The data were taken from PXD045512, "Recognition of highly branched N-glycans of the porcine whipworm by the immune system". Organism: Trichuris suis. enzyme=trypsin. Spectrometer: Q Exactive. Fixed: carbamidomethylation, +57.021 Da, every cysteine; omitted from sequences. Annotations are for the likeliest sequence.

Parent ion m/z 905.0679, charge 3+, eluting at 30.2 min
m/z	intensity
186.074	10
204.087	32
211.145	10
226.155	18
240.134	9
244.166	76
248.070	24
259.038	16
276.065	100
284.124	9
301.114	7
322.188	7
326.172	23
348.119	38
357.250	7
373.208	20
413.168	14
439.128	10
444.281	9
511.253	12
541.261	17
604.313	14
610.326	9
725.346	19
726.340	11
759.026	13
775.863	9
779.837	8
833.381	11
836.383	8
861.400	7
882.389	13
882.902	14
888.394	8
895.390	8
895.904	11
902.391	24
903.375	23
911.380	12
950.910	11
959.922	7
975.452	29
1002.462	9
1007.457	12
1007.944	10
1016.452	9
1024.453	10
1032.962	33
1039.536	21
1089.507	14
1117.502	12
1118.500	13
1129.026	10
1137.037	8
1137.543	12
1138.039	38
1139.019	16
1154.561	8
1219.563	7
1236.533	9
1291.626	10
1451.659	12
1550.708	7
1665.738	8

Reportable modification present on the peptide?
No.

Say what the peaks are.
211.145 → int. PL
226.155 → y_2-H2O
244.166 → y_2
248.070 → a_2
276.065 → b_2
301.114 → int. DGQ
326.172 → int. PLD
357.250 → y_3
439.128 → b_3
444.281 → y_4
511.253 → int. PLDGQ
604.313 → y_5
759.026 → y_20+++
775.863 → y_13++
833.381 → y_14++
975.452 → y_17++
1024.453 → y_18-NH3++
1032.962 → y_18++
1039.536 → y_9
1089.507 → y_19++
1129.026 → y_20-H2O++
1137.543 → y_10-NH3
1138.039 → y_20++
1154.561 → y_10
1219.563 → y_21++
1291.626 → y_11
1451.659 → y_12
1550.708 → y_13
1665.738 → y_14

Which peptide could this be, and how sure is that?
DCYPLDGQVDVCHDHGQICSLPK (prob. 0.99)